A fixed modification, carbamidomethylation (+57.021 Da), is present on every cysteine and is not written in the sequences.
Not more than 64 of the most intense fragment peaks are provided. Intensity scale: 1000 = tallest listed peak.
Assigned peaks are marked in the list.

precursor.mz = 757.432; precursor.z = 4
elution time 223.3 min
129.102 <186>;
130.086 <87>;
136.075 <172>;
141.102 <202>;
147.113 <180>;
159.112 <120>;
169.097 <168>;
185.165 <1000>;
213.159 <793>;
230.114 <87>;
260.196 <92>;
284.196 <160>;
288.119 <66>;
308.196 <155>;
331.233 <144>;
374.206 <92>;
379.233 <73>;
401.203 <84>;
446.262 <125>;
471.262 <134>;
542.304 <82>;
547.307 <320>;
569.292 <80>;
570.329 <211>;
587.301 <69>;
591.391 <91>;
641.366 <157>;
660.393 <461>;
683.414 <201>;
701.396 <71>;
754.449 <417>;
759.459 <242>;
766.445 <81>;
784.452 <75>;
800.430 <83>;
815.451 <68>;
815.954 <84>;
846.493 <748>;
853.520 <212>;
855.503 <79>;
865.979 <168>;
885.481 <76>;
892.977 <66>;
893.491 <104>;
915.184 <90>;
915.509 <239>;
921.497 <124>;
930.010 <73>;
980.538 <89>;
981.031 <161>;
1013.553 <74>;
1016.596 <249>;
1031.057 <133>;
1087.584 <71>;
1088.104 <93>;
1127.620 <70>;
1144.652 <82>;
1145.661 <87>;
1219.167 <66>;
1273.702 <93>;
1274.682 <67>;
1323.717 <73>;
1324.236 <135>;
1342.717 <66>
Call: none found

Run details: The peptides come from proteins digested with trypsin. Instrument | Q Exactive.